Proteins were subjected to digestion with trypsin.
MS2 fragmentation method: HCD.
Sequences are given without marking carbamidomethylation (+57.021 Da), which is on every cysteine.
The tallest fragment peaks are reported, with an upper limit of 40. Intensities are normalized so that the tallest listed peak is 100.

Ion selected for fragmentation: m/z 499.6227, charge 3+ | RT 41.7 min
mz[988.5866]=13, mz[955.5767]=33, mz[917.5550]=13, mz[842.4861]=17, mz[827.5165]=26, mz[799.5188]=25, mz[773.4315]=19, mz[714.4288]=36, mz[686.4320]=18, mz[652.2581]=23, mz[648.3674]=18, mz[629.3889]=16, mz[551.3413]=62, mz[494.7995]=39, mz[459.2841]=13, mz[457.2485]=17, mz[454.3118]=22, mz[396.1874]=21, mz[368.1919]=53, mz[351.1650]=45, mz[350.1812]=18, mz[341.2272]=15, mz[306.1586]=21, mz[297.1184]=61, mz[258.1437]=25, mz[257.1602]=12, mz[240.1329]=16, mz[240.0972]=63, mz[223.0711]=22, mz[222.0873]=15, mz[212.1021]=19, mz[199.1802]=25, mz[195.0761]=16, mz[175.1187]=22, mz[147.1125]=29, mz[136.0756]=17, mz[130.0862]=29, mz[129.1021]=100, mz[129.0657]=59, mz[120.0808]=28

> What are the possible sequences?
1. (pyro)-QQGVLALRPYLQK: near certain, 99%

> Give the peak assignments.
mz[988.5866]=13 [y8], mz[955.5767]=33 [none], mz[917.5550]=13 [y7], mz[842.4861]=17 [none], mz[827.5165]=26 [none], mz[799.5188]=25 [none], mz[773.4315]=19 [none], mz[714.4288]=36 [none], mz[686.4320]=18 [none], mz[652.2581]=23 [none], mz[648.3674]=18 [y5], mz[629.3889]=16 [y11^2], mz[551.3413]=62 [y9^2], mz[494.7995]=39 [y8^2], mz[459.2841]=13 [y7^2], mz[457.2485]=17 [none], mz[454.3118]=22 [int(LALR)], mz[396.1874]=21 [b4], mz[368.1919]=53 [a4], mz[351.1650]=45 [none], mz[350.1812]=18 [none], mz[341.2272]=15 [int(ALR)], mz[306.1586]=21 [none], mz[297.1184]=61 [b3], mz[258.1437]=25 [y2-NH3], mz[257.1602]=12 [y2-H2O], mz[240.1329]=16 [none], mz[240.0972]=63 [b2], mz[223.0711]=22 [b2-NH3], mz[222.0873]=15 [b2-H2O], mz[212.1021]=19 [a2], mz[199.1802]=25 [none], mz[195.0761]=16 [none], mz[175.1187]=22 [none], mz[147.1125]=29 [y1], mz[136.0756]=17 [Y immonium], mz[130.0862]=29 [y1-NH3], mz[129.1021]=100 [y1-H2O], mz[129.0657]=59 [none], mz[120.0808]=28 [none]

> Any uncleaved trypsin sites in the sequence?
No site was missed.

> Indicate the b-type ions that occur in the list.
b2, b3 and b4.

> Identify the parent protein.
Methionine--tRNA ligase, cytoplasmic (MARS1, P56192), residues 192 to 204.

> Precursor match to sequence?
Compared with the calculated m/z (499.6243), the error amounts to -3.2 ppm.